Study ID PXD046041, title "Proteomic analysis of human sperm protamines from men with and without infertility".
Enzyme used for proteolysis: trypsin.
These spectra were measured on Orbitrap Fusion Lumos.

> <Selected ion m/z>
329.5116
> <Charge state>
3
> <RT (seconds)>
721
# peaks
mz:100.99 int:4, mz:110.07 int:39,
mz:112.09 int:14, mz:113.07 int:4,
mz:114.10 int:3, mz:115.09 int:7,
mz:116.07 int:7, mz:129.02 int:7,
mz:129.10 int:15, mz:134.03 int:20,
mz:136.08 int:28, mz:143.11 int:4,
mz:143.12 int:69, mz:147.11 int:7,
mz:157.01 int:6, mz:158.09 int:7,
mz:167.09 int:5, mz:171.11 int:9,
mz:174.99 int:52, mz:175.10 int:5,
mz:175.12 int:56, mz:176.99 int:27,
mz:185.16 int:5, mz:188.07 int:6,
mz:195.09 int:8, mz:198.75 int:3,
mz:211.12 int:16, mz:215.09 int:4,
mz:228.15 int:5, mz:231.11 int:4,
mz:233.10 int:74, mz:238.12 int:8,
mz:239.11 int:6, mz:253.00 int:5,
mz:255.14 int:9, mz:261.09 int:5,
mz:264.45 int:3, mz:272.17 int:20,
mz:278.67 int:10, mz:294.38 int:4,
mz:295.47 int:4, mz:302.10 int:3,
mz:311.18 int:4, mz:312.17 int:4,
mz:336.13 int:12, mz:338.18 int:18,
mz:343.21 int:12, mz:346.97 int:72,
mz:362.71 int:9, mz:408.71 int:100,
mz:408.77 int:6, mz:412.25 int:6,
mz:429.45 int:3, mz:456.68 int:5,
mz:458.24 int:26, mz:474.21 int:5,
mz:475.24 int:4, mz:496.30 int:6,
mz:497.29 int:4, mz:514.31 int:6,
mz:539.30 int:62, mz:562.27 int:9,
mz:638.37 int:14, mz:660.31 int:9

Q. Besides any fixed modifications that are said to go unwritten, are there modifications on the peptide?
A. Yes. Mods: carboxymethylation on C3.

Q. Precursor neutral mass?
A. Applying (m/z − 1.00728) × 3 yields 985.513 Da.

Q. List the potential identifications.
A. AVC(cm)VGRAPR (confidence 99%)

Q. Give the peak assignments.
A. 112.09 imm. R-NH3, 143.12 a(2)+, 158.09 y(1)-NH3+, 171.11 b(2)+, 175.12 y(1)+, 255.14 y(2)-NH3+, 272.17 y(2)+, 278.67 y(5)++, 343.21 y(3)+, 408.71 y(7)++, 458.24 y(8)++, 474.21 internal-C(cm)VGR, 539.30 y(5)-NH3+, 638.37 y(6)-NH3+

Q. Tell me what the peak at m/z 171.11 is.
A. That's b(2)+ at m/z 171.11, in other words the first 2 residues (AV), charge 1+.

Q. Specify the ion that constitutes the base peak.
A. The peak at m/z 408.71 comes from y(7)++, that is, the last 7 residues (CVGRAPR), charge 2+.

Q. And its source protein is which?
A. Profilin-3 (PFN3, P60673), residues 97 to 105.